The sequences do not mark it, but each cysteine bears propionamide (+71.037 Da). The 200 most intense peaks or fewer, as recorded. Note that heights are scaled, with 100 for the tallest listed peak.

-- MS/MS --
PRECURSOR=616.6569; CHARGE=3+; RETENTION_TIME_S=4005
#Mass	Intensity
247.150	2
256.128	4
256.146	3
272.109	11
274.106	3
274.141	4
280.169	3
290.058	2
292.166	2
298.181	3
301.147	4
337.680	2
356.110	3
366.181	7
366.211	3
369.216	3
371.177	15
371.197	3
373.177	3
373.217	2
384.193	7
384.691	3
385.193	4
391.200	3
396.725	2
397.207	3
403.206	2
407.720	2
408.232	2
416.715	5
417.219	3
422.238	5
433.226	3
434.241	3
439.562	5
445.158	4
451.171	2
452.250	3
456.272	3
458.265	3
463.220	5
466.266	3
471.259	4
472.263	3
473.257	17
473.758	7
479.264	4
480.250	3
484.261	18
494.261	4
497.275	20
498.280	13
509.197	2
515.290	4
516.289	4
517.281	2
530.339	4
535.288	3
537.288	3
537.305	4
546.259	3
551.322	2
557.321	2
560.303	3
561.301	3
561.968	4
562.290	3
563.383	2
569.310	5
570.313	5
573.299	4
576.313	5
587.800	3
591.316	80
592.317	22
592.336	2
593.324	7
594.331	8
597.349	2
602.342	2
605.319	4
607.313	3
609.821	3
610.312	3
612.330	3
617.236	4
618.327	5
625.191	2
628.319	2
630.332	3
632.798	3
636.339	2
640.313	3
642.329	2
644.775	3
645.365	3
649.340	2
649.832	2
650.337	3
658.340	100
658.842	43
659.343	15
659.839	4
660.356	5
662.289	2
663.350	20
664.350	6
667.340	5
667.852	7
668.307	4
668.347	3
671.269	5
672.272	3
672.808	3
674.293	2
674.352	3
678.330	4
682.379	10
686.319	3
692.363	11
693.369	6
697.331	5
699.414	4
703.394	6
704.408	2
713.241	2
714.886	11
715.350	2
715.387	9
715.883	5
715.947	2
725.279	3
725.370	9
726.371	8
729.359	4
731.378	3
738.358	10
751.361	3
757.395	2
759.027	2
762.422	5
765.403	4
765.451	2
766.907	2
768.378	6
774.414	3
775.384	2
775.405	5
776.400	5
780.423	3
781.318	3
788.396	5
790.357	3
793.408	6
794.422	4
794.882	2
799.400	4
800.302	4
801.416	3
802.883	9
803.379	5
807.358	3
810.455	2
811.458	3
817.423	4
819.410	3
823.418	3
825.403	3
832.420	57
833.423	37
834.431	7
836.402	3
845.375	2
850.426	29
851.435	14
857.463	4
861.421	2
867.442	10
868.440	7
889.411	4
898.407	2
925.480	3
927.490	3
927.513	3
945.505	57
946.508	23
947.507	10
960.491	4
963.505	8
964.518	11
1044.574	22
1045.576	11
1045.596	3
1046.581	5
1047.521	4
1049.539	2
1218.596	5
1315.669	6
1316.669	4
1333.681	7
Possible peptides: {"GATATLPCVLGTTPPSYK": 0.99}
Chemical formula: C82H134N20O26S
Explained intensity: 62%
Cleavages seen: 10 of 17
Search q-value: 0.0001
Protein's organism: Homo sapiens
Neutral mass: 1846.949 Da
Stretches of unproven order: G1-A4, T5-L6, C8-V9, S16-K18
Fragment annotation: 256.13 int TAT-H2O | 274.14 int TAT | 292.17 y2-H2O | 301.15 b4 | 337.68 y6-H2O^2 | 371.18 int PCV | 384.19 b5-H2O | 385.19 b5-H2O 13C | 397.21 y3 | 416.72 y8-H2O^2 | 417.22 y8-H2O^2 13C | 473.26 y9-H2O^2 | 473.76 y9-H2O^2 13C | 484.26 int LPCV | 494.26 y4 | 497.28 b6-H2O | 498.28 b6-H2O 13C | 515.29 b6 | 573.30 y5-H2O | 591.32 y5 | 592.32 y5 13C | 593.32 y5 13C2 | 594.33 b7-H2O | 609.82 y11-H2O^2 | 610.31 y11-NH3^2 | 612.33 b7 | 642.33 int PCVLGT | 658.34 y12-H2O^2 | 658.84 y12-H2O^2 13C | 659.34 y12-H2O^2 13C2 | 659.84 y12-H2O^2 13C3 | 667.34 y12^2 | 674.35 y6-H2O | 692.36 y6 | 693.37 y6 13C | 714.89 y13-H2O^2 | 715.39 y13-H2O^2 13C | 715.88 y13-H2O^2 13C2 | 765.40 y14-H2O^2 | 768.38 b8-H2O | 774.41 y14^2 | 775.41 y7-H2O | 793.41 y7 | 801.42 y15-NH3^2 | 832.42 y8-H2O | 833.42 y8-H2O 13C | 834.43 y8-H2O 13C2 | 850.43 y8 | 851.44 y8 13C | 867.44 b9-H2O | 868.44 b9-H2O 13C | 945.51 y9-H2O | 946.51 y9-H2O 13C | 947.51 y9-H2O 13C2 | 963.51 y9 | 1044.57 y10-H2O | 1045.58 y10-H2O 13C | 1046.58 y10-H2O 13C2 | 1218.60 y11-H2O | 1315.67 y12-H2O | 1316.67 y12-H2O 13C | 1333.68 y12
Further peaks fit a co-eluting peptide: VFEEDALSWEDKLNR (3+), giving 530.34 y4 | 645.37 y5 | 960.49 y7 | 1047.52 y8

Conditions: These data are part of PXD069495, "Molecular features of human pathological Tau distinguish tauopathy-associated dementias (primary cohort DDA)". Sample origin: Homo sapiens. Conditions of this sample: material: cerebral cortex; clinical group: Alzheimer disease; extract: sarkosyl-insoluble fraction. Digestion was done with trypsin. The mass spectrometer was timsTOF Pro.